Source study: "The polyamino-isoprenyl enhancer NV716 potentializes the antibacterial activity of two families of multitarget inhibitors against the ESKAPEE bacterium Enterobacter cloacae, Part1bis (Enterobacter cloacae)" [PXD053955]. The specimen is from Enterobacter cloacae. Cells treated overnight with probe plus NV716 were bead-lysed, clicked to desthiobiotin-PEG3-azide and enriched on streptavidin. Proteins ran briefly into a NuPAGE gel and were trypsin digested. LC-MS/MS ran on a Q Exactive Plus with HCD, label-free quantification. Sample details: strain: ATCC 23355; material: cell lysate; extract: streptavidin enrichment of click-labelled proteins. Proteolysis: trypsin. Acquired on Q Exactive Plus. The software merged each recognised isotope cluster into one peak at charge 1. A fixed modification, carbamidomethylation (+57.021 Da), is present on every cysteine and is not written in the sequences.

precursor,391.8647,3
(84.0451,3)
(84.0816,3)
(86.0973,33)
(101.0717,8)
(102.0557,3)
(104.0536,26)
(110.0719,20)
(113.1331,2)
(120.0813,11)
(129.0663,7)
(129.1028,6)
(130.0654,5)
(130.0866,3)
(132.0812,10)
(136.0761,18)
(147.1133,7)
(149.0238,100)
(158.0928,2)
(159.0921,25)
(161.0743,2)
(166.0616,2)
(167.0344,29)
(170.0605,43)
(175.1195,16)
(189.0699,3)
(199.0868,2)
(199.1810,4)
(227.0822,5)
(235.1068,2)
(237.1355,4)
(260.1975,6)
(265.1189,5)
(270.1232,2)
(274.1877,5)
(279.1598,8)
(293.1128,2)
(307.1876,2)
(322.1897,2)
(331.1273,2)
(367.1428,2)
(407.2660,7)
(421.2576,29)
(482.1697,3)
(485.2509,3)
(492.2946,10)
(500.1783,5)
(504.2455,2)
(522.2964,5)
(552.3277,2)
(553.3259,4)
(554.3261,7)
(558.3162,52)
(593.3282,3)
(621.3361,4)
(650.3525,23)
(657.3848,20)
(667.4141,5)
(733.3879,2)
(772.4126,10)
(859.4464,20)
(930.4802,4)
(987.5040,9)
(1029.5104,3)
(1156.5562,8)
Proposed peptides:
- WGASDVHFVR - almost certain
Modified residues: none
Formula: C54H76N16O14
Calculated monoisotopic mass: 1172.5727 Da
Cleavages seen: 9 of 9
Neutral mass: 1172.572 Da
Residues the ladder does not order: none
Ions assigned:
558.32	y4+
421.26	y3+
159.09	imm W
859.45	y7+
657.38	y5+
110.07	imm H
175.12	y1+
120.08	imm F
772.41	y6+
987.50	y9+
274.19	y2+
930.48	y8+
485.25	y9-H2O++
331.13	int. GASD
158.09	y1-NH3+